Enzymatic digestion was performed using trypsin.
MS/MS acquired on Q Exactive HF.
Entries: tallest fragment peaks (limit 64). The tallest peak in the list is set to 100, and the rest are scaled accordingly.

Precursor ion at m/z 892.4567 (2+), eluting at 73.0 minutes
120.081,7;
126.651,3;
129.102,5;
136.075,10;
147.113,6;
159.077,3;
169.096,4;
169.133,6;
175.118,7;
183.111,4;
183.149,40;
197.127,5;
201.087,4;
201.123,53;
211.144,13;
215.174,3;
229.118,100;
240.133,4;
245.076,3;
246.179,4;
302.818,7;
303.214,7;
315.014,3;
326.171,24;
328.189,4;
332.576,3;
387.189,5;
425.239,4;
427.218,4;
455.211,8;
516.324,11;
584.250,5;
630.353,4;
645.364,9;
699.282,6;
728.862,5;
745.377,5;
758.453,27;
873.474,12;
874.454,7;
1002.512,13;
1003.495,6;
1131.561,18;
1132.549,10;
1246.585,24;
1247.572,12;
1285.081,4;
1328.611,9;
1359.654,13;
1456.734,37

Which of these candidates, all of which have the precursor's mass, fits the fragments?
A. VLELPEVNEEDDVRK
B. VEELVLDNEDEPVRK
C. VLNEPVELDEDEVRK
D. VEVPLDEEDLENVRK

VEVPLDEEDLENVRK, candidate D. Ion types: b and y; matched: 2 for A, 3 for B, 4 for C and 15 for D.

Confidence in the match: 0.99
Assignments: 129.102 -> y_1-H2O, 147.113 -> y_1, 169.133 -> int VP-CO, 183.149 -> int PL-CO, 197.127 -> int VP, 201.123 -> a_2, 211.144 -> int PL, 229.118 -> b_2, 245.076 -> int DE, 303.214 -> y_2, 326.171 -> int EVP, 328.189 -> b_3, 425.239 -> b_4, 455.211 -> int PLDE, 516.324 -> y_4, 645.364 -> y_5, 699.282 -> int PLDEED, 728.862 -> y_12²⁺, 758.453 -> y_6, 873.474 -> y_7, 1002.512 -> y_8, 1131.561 -> y_9, 1246.585 -> y_10, 1359.654 -> y_11, 1456.734 -> y_12